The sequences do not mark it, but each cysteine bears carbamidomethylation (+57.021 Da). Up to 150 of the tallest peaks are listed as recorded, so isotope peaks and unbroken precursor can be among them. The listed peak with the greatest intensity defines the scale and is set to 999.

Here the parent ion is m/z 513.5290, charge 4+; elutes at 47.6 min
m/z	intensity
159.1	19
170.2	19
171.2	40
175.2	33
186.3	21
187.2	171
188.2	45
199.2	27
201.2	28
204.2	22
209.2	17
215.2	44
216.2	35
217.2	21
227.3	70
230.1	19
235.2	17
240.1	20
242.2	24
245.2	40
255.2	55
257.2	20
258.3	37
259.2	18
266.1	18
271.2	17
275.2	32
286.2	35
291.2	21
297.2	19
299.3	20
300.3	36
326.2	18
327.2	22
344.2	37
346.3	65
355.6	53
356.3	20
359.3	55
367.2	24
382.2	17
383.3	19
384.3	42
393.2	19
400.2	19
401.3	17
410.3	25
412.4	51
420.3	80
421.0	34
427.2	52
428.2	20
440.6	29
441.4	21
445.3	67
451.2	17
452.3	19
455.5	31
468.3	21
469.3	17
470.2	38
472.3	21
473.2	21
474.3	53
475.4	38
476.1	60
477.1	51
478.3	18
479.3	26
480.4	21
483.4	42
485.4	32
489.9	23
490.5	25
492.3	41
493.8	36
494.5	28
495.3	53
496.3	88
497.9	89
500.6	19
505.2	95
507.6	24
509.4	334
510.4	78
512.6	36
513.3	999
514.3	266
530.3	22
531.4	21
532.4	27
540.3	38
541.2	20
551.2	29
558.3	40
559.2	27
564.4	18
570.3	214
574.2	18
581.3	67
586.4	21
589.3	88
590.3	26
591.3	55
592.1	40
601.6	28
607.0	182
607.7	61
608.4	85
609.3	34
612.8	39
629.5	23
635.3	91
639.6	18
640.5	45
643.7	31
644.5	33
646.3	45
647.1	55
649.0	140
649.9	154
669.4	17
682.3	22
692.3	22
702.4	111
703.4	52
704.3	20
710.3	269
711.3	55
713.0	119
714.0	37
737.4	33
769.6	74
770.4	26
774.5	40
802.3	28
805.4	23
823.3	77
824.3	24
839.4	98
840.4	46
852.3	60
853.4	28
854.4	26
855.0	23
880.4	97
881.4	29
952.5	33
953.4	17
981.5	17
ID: NTQGILKDTQIHLDDALR
Certainty: 0.50
Could also be: NTQGILKDTQLHLDDAIR (prob. 0.50)
I/L variants: identical fragment masses.
Fragment assignments (best match): 175.2 = y1 | 344.2 = b3 | 359.3 = y3 | 474.3 = y4 | 509.4 = parent-18^4 | 570.3 = y15^3 | 589.3 = y5 | 590.3 = y5 M+1 | 591.3 = y10^2 | 607.0 = b11^2 | 649.0 = y11^2 | 702.4 = y6 | 703.4 = y6 M+1 | 713.0 = y12^2 | 737.4 = b7-18 | 769.6 = y13^2 | 839.4 = y7 | 840.4 = y7 M+1 | 952.5 = y8 | 953.4 = y8 M+1

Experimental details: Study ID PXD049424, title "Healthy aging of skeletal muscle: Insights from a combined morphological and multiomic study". The material is from Homo sapiens. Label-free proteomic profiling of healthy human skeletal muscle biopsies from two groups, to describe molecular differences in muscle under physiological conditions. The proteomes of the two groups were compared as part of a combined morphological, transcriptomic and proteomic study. Sample conditions: material: skeletal muscle biopsy; clinical group: healthy (no neuromuscular disorder); extract: whole tissue protein lysate, tryptic digest. enzyme=trypsin. Fragmentation: HCD; instrument: Orbitrap Fusion Lumos. Expect fragment mass errors of up to 0.5 m/z.